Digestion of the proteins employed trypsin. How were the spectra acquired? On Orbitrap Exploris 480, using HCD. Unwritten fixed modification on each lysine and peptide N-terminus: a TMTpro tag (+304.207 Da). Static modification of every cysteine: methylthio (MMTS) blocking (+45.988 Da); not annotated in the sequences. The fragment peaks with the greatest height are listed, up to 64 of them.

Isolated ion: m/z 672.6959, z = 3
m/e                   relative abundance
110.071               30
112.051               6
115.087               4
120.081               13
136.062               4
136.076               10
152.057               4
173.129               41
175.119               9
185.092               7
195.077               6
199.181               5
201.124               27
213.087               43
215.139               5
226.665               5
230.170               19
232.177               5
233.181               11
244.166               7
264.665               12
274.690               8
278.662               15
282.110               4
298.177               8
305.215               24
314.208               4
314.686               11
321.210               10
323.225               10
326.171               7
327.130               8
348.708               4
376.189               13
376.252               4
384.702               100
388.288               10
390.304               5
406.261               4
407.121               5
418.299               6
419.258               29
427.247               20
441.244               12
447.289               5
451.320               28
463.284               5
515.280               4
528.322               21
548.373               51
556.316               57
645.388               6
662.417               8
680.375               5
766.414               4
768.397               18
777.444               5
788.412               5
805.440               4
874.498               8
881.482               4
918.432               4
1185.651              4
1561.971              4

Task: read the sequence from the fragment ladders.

The precursor is at m/z 672.6959, its charge is 3+, and its neutral mass is 2015.066 Da.

Starting from water plus a proton (19.018), the y series reads from the C-terminus:
y1 451.320: +432.302 = K(+304.21)
y2 548.373: +97.053 = P
y3 662.417: +114.044 = N
y4 777.444: +115.027 = D
y5 874.498: +97.054 = P
Last y -> MH+ (whole peptide): 1141.58 = residues left unassigned

Start at 1.007 (a proton) and follow the b series from the N-terminus:
b1 419.258: +418.251 = N with the terminal +304.21
b2 556.316: +137.058 = H
b4 768.397: +212.081 = a gap consistent with D + P
b5 881.482: +113.085 = L/I

b 881.482 plus y 874.498 differs from the neutral mass plus two protons by 261.10 = a gap consistent with F + N

Partial sequence: NH<gap 212.081>L<gap 261.10>PDNPK. Leu and Ile weigh the same, so both are written L.

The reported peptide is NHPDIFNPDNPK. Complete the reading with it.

212.081 Da is PD, whose residues add up to 212.080.
261.10 Da is FN, whose residues add up to 261.111.
Calculated mass 2015.072 Da; observed 2015.066 Da.

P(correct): 0.99
Fragment assignments:
- 384.702: b4 2+
- 556.316: b2
- 548.373: y2
- 213.087: int. PD
- 110.071: immonium H
- 419.258: b1
- 451.320: y1
- 305.215: intact tag
- 528.322: a2
- 768.397: b4
- 278.662: b2 2+
- 120.081: immonium F
- 376.189: b4-NH3 2+
- 441.244: b5 2+
- 274.690: y2 2+
- 327.130: int. NPD
- 874.498: y5
- 662.417: y3
- 326.171: int. PDI
- 185.092: int. PD-CO
- 645.388: y3-NH3
- 777.444: y4
- 881.482: b5